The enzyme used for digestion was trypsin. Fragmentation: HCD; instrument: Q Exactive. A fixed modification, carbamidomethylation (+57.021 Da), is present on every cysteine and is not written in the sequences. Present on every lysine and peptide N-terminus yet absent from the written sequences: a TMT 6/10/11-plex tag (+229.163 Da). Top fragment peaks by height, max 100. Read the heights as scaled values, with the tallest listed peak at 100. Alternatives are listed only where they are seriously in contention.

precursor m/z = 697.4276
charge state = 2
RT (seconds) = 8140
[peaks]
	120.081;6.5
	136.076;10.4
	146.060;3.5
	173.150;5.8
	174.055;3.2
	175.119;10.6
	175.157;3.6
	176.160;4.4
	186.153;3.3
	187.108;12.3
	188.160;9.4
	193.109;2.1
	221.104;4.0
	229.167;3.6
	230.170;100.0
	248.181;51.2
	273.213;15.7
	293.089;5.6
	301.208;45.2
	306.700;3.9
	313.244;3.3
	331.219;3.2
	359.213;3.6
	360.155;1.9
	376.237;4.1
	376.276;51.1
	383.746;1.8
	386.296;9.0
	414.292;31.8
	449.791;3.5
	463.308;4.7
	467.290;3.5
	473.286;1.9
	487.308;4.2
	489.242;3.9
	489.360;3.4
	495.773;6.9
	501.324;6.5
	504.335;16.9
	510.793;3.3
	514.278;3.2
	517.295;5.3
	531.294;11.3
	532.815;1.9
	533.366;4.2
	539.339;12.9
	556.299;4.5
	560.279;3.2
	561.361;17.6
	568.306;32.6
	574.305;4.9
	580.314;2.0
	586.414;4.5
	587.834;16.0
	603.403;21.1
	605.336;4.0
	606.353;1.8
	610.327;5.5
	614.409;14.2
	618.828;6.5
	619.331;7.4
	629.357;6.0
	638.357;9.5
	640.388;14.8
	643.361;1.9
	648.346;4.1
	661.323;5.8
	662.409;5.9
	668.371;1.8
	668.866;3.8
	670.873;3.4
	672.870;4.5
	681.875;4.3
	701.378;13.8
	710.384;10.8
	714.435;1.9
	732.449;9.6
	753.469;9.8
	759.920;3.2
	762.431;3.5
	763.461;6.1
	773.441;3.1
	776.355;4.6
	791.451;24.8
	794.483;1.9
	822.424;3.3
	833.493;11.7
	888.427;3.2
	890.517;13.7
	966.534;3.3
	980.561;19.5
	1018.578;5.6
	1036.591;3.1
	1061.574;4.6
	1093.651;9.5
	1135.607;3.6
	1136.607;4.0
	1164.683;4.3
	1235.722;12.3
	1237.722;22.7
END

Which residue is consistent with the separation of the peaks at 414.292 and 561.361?
Spacing 147.069 -> phenylalanine (F), residue mass 147.068.

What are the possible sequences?
AIFTEVQK
Est. probability: 0.99
Other possibilities: n/a

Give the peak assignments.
[(120.081, "F immonium"), (230.170, "cleaved tag"), (273.213, "a1"), (301.208, "b1"), (376.276, "y1"), (386.296, "a2"), (414.292, "b2"), (487.308, "y2-NH3"), (504.335, "y2"), (533.366, "a3"), (561.361, "b3"), (603.403, "y3"), (662.409, "b4"), (714.435, "y4-H2O"), (732.449, "y4"), (763.461, "a5"), (773.441, "b5-H2O"), (791.451, "b5"), (833.493, "y5"), (890.517, "b6"), (980.561, "y6"), (1018.578, "b7"), (1093.651, "y7")]

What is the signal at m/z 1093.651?
Ion: y7. m/z: 1093.651. Corresponds to the last 7 residues (IFTEVQK), charge 1+.

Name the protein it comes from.
Cytoskeleton-associated protein 4 (CKAP4, Q07065), residues 253 to 260.

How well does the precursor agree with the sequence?
Calculation gives m/z 697.4264, hence an error of +1.7 ppm.